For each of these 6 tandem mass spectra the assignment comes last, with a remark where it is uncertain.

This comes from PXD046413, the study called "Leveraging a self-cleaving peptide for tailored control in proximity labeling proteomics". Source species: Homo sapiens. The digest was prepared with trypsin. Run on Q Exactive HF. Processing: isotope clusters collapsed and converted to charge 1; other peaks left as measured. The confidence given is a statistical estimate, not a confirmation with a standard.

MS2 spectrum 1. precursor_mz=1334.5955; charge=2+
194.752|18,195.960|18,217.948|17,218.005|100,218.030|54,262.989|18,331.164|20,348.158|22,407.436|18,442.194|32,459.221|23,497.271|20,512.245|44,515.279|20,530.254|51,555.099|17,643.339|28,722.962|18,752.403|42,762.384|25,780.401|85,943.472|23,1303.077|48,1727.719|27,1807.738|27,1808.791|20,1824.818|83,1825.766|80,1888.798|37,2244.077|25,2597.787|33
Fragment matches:
mz,ion
1888.798,y16
331.164,b4
459.221,b5
530.254,b6
643.339,b7
780.401,b8
442.194,b5-NH3
512.245,b6-H2O
762.384,b8-H2O
752.403,a8
348.158,int. EFA
ID: TSAAQAIHPGC[+71.0371]GFLSENMEFAELC[+71.0371] (prob. 0.60)
Observed mass: 2667.176 Da

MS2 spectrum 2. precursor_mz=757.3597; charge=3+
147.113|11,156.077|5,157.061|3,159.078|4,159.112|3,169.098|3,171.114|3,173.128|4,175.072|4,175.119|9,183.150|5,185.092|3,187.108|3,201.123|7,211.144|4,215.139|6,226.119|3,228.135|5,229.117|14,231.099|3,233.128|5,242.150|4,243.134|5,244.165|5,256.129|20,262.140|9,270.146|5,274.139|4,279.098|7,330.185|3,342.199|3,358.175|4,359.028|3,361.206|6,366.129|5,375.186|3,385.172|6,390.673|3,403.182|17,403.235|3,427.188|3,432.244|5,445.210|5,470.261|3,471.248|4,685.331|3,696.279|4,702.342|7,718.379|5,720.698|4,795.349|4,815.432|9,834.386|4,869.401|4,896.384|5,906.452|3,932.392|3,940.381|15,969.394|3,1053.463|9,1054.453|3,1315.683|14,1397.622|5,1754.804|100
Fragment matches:
mz,ion
147.113,y1
262.140,y2
361.206,y3
432.244,y4
718.379,y7
940.381,y8
1053.463,y9
1397.622,y13
1754.804,y16
175.072,b2
274.139,b3
403.182,b4
869.401,y16-NH3^2
157.061,b2-H2O
256.129,b3-H2O
385.172,b4-H2O
375.186,a4
159.078,int. GT
159.112,int. SV-CO
169.098,int. SV-H2O
171.114,int. AV
173.128,int. TV-CO
183.150,int. LP-CO
187.108,int. SV
201.123,int. TV
211.144,int. LP
215.139,int. EL-CO
229.117,int. VE
243.134,int. EL
342.199,int. VEL
358.175,int. PPY
445.210,int. PPYS
ID: SSVELPPYSGTVLC[+119.0041]GTQAVDK (prob. 0.40)
Observed mass: 2269.057 Da

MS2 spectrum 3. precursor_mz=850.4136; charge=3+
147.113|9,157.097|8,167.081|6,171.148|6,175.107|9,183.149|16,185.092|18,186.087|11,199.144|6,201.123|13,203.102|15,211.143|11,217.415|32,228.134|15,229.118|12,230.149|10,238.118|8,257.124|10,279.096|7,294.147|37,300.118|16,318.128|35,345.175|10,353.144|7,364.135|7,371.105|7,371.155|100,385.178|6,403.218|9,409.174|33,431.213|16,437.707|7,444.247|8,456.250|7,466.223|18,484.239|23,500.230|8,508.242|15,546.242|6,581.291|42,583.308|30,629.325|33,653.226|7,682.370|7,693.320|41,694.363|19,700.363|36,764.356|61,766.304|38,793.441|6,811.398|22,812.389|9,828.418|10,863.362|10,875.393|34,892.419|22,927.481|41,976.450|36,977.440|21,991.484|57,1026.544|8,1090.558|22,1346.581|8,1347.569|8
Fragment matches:
mz,ion
147.113,y1
294.147,y2
409.174,y3
508.242,y4
693.320,y6
764.356,y7
892.419,y8
991.484,y9
1090.558,y10
203.102,b2
318.128,b3
431.213,b4
653.226,b5
766.304,b6
863.362,b7
976.450,b8
1346.581,b12
230.149,y2-CH4SO
345.175,y3-CH4SO
444.247,y4-CH4SO
629.325,y6-CH4SO
700.363,y7-CH4SO
828.418,y8-CH4SO
875.393,y8-NH3
437.707,y8-H2O^2
927.481,y9-CH4SO
185.092,b2-H2O
300.118,b3-H2O
175.107,a2
403.218,a4
171.148,int. VV-CO
183.149,int. IP-CO
186.087,int. GQ
199.144,int. VV
201.123,int. DL-CO
211.143,int. IP
228.134,int. VQ
229.118,int. DL
257.124,int. QAG
371.155,int. PSAD
484.239,int. PSADL
546.242,int. LC[+119.0041]IP
581.291,int. PLPSAD
583.308,int. PSADLV
ID: TTDLC[+119.0041]IPLPSADLVVQAGQVDM[+15.9949]K (prob. 0.40)
Observed mass: 2548.219 Da

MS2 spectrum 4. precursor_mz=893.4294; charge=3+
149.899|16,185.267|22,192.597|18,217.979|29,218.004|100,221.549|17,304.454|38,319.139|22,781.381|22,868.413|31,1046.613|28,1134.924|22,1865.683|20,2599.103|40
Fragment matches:
mz,ion
781.381,y7
868.413,y8
319.139,b3
ID: GNFYIFDVLDQDGNIVSPSEIQAH (prob. 0.60)
Observed mass: 2677.266 Da

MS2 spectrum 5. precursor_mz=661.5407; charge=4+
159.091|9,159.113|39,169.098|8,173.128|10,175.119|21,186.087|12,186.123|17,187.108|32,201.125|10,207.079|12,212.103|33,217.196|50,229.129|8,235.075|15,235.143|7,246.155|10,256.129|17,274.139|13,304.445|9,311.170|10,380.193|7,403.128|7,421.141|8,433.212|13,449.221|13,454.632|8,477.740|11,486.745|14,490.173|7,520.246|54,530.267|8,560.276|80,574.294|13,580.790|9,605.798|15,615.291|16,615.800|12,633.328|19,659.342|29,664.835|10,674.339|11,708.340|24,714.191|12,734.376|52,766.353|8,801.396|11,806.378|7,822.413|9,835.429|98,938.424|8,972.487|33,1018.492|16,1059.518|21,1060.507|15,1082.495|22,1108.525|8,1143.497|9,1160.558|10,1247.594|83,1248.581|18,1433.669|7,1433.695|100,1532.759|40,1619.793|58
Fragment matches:
mz,ion
175.119,y1
433.212,y5
520.246,y6
633.328,y7
734.376,y8
835.429,y9
972.487,y10
486.745,y10^2
1059.518,y11
530.267,y11^2
1160.558,y12
580.790,y12^2
1247.594,y13
1433.695,y15
1532.759,y16
1619.793,y17
1248.581,y25^2
235.075,b2
421.141,b4
714.191,b6
477.740,y10-H2O^2
615.291,y13-H2O^2
615.800,y13-NH3^2
664.835,y14-H2O^2
708.340,y15-H2O^2
801.396,y17-H2O^2
403.128,b4-H2O
207.079,a2
159.113,int. VS-CO
169.098,int. AP
173.128,int. IS-CO
187.108,int. VS
201.125,int. IS
212.103,int. PN
256.129,int. SVS-H2O
274.139,int. SVS
311.170,int. PNV
ID: M[+15.9949]SGEC[+119.0041]APNVSVSVSTSHTTISGGGSR (prob. 0.35)
Observed mass: 2642.134 Da

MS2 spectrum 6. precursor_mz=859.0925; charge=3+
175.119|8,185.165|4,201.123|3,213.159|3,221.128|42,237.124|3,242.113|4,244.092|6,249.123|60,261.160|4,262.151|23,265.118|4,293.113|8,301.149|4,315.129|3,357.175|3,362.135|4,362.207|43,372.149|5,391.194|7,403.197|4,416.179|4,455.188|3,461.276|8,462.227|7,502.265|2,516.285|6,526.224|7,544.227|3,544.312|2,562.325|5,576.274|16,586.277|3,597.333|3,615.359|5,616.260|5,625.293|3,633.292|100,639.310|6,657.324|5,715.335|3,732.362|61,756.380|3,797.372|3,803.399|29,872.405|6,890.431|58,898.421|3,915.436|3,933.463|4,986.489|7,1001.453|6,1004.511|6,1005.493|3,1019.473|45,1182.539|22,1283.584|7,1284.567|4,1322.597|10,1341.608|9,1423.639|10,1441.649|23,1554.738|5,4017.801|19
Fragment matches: no ion series assigned
ID: no confident match
Observed mass: 2574.256 Da